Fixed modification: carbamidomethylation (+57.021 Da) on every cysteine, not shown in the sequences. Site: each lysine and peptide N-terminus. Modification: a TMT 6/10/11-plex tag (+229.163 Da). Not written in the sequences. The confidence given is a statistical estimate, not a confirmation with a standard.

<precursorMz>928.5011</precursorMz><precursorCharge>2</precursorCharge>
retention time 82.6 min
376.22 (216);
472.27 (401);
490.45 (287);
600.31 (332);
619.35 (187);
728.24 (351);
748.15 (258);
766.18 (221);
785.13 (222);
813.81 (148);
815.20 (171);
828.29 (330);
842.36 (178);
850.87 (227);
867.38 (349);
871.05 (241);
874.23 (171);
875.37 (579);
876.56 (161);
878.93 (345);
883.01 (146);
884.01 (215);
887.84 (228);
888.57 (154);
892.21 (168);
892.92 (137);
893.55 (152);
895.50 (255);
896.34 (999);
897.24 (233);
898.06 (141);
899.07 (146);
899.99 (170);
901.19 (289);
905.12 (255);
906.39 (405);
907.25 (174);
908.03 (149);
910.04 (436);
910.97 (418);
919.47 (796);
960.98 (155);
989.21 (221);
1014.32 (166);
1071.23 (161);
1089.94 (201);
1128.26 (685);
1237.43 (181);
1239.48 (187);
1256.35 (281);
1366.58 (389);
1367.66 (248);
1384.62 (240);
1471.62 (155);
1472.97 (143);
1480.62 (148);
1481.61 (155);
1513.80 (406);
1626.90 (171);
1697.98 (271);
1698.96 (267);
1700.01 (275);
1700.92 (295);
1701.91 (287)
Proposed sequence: IEQQGGFTFENK
Conf.: near certain
Lower-ranked matches: none found
Modified residues: only the fixed ones
Formula: C78[13C]8H132N18[15N]2O25
Mass error: -0.3 ppm
Explained intensity: 39%
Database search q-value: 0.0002
From protein: Importin-8 (IPO8, O15397)
Location: 1011-1022
Neutral mass: 1854.988 Da
Stretches of unproven order: none
Ion assignments:
376.22 (216) y1+;
472.27 (401) b2+;
490.45 (287) y2+;
600.31 (332) b3+;
619.35 (187) y3+;
728.24 (351) b4+;
748.15 (258) ?;
766.18 (221) y4+;
785.13 (222) b5+;
813.81 (148) ?;
815.20 (171) ?;
828.29 (330) ?;
842.36 (178) b6+;
850.87 (227) ?;
867.38 (349) y5+;
871.05 (241) ?;
874.23 (171) ?;
875.37 (579) ?;
876.56 (161) ?;
878.93 (345) ?;
883.01 (146) ?;
884.01 (215) ?;
887.84 (228) ?;
888.57 (154) ?;
892.21 (168) ?;
892.92 (137) ?;
893.55 (152) ?;
895.50 (255) ?;
896.34 (999) ?;
897.24 (233) ?;
898.06 (141) ?;
899.07 (146) ?;
899.99 (170) ?;
901.19 (289) ?;
905.12 (255) ?;
906.39 (405) ?;
907.25 (174) ?;
908.03 (149) ?;
910.04 (436) ?;
910.97 (418) ?;
919.47 (796) precursor-H2O++;
960.98 (155) ?;
989.21 (221) ?;
1014.32 (166) y6+;
1071.23 (161) ?;
1089.94 (201) ?;
1128.26 (685) y8+;
1237.43 (181) b9+;
1239.48 (187) y9-NH3+;
1256.35 (281) y9+;
1366.58 (389) b10+;
1367.66 (248) b10+ 13C;
1384.62 (240) y10+;
1471.62 (155) ?;
1472.97 (143) ?;
1480.62 (148) b11+;
1481.61 (155) b11+ 13C;
1513.80 (406) y11+;
1626.90 (171) ?;
1697.98 (271) ?;
1698.96 (267) ?;
1700.01 (275) ?;
1700.92 (295) ?;
1701.91 (287) ?

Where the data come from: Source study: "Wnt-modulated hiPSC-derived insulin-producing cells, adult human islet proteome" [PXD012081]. Biological source: Homo sapiens. Sample conditions: run type: fraction series; material: hiPSC-derived pancreatic endocrine cells and adult pancreatic islets (mixed in TMT pool); extract: basic pH reversed-phase peptide fraction. The protease here was trypsin. Instrument and fragmentation method: Orbitrap Fusion, CID. Low-resolution MS/MS; allow 0.5 m/z on fragment masses.